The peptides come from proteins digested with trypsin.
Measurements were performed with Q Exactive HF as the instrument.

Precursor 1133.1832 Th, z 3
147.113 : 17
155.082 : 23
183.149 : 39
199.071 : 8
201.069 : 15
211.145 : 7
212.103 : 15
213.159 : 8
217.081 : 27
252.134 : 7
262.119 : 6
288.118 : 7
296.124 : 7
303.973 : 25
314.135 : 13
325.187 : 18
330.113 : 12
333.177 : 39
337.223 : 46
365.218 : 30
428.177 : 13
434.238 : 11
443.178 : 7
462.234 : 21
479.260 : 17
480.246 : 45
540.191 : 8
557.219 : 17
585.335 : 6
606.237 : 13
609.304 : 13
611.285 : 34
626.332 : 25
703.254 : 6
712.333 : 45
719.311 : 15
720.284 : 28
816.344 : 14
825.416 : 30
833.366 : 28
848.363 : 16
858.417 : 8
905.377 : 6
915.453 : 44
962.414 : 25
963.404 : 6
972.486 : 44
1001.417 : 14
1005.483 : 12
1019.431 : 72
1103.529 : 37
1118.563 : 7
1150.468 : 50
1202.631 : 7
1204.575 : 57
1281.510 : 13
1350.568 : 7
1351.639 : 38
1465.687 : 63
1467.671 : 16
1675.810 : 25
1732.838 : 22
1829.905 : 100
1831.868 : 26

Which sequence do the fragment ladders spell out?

Given a precursor m/z of 1133.1832 and a charge of 3+, the neutral mass equals 3396.528 Da.

y ions in order from the C-terminus, measured from water plus a proton (19.018):
y1 147.113: +128.095 = K
y? 333.177: +186.064 = a gap consistent with W, or A + D, or E + G
y? 480.246: +147.069 = F
y? 611.285: +131.039 = M
y? 712.333: +101.048 = T
y? 825.416: +113.083 = L/I
y? 972.486: +147.070 = F
y? 1103.529: +131.043 = M
y? 1204.575: +101.046 = T
y? 1351.639: +147.064 = F
y? 1465.687: +114.048 = N
y? 1675.810: +210.123 = a gap consistent with L/I + P
y? 1732.838: +57.028 = G
y? 1829.905: +97.067 = P
What is left from the last y ion to MH+: 1567.63 = unidentified residues

Starting from a proton (1.007), the b series reads from the N-terminus:
b2 212.103: +211.096 = a gap consistent with N + P
b4 428.177: +216.074 = a gap consistent with D + T, or E + S
b5 557.219: +129.042 = E
b6 720.284: +163.065 = Y
b7 833.366: +113.082 = L/I
b8 962.414: +129.048 = E
b9 1019.431: +57.017 = G
b10 1150.468: +131.037 = M
b11 1281.510: +131.042 = M

Given the precursor mass, the b ion at 1281.510 and the y ion at 1829.905 break bonds that are 287.13 apart: a gap consistent with M + R, or T + W

Together the steps give [211.096][216.074]EYLEGMM[287.13]PG[210.123]NFTMFLTMF[186.064]K, with each open stretch written as its mass. L is written for L/I.

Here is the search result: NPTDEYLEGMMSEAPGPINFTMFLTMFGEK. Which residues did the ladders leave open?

Gap 211.096 -> NP (211.096)
Gap 216.074 -> TD (216.075)
Gap 287.13 -> SEA (287.112)
Gap 210.123 -> PI (210.137)
Gap 186.064 -> GE (186.064)
Calculated mass 3396.506 Da; observed 3396.528 Da.

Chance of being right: 99%
Fragment assignments:
| m/z | ion |
|---|---|
| 147.113 | y1 |
| 155.082 | int(PG) |
| 183.149 | int(PI-CO) |
| 199.071 | int(TD-H2O) |
| 211.145 | int(PI) |
| 212.103 | b2 |
| 217.081 | int(TD) |
| 252.134 | int(PGP) |
| 262.119 | int(NF) |
| 288.118 | int(SEA) |
| 296.124 | b3-NH3 |
| 314.135 | int(PTD) |
| 325.187 | int(PIN) |
| 333.177 | y3 |
| 365.218 | int(PGPI) |
| 428.177 | b4 |
| 443.178 | int(PTDE) |
| 462.234 | y4-H2O |
| 479.260 | int(PGPIN) |
| 480.246 | y4 |
| 540.191 | b5-NH3 |
| 557.219 | b5 |
| 606.237 | int(PTDEY) |
| 611.285 | y5 |
| 626.332 | int(PGPINF) |
| 703.254 | b6-NH3 |
| 712.333 | y6 |
| 720.284 | b6 |
| 816.344 | b7-NH3 |
| 825.416 | y7 |
| 833.366 | b7 |
| 858.417 | y15-NH3^2 |
| 915.453 | y16^2 |
| 962.414 | b8 |
| 972.486 | y8 |
| 1001.417 | b9-H2O |
| 1019.431 | b9 |
| 1103.529 | y9 |
| 1150.468 | b10 |
| 1204.575 | y10 |
| 1281.510 | b11 |
| 1351.639 | y11 |
| 1465.687 | y12 |
| 1675.810 | y14 |
| 1732.838 | y15 |
| 1829.905 | y16 |